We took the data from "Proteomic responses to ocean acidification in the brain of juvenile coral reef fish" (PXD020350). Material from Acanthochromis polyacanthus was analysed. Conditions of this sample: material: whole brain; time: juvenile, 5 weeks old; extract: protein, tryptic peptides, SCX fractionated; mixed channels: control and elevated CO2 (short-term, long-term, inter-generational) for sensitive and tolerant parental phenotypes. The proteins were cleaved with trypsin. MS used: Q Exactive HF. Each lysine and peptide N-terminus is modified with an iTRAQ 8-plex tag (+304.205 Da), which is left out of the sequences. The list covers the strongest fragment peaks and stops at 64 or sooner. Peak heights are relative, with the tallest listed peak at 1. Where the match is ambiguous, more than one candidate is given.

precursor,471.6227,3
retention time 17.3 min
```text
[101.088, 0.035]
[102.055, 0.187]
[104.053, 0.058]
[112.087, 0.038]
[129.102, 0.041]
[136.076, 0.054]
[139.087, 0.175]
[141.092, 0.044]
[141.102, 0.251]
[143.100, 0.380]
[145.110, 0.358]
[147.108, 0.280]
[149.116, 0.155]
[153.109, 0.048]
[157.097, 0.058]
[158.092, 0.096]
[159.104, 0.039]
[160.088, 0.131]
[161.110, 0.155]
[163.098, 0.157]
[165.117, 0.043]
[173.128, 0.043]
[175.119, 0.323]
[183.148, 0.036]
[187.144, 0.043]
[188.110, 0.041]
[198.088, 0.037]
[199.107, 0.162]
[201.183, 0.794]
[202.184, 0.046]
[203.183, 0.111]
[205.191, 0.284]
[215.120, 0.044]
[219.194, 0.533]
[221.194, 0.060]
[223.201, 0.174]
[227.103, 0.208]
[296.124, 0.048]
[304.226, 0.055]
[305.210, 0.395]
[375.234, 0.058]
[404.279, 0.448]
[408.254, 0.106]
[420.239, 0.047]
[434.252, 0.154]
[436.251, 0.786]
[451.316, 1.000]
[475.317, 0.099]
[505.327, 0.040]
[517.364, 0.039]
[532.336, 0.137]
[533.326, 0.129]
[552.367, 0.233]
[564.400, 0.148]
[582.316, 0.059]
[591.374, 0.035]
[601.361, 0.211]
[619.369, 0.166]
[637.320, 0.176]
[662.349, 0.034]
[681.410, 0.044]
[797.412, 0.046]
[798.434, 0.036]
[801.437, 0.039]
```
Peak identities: {"y(1) +K": 451.316, "y(2) +T": 552.367, "y(3) +E": 681.410, "b(1) +V": 404.279, "b(2) +A": 475.317, "b(3) +G": 532.336, "b(4) +S": 619.369, "b(4)-H2O": 601.361, "a(4)": 591.374, "E immonium": 102.055, "tag ion": 305.210}
What it could be:
#1 VAGSLETK (firm, 99%)
Formula: C48[13C]14H109N15[15N]2O19
Matched intensity: 28%
Backbone bonds with an ion: 7 of 7
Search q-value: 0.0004
Protein match: Non-selective voltage-gated ion channel VDAC1 (A0A3Q1FGM4)
Protein positions: 54-61
Organism: Acanthochromis polyacanthus
Observed mass: 1411.846 Da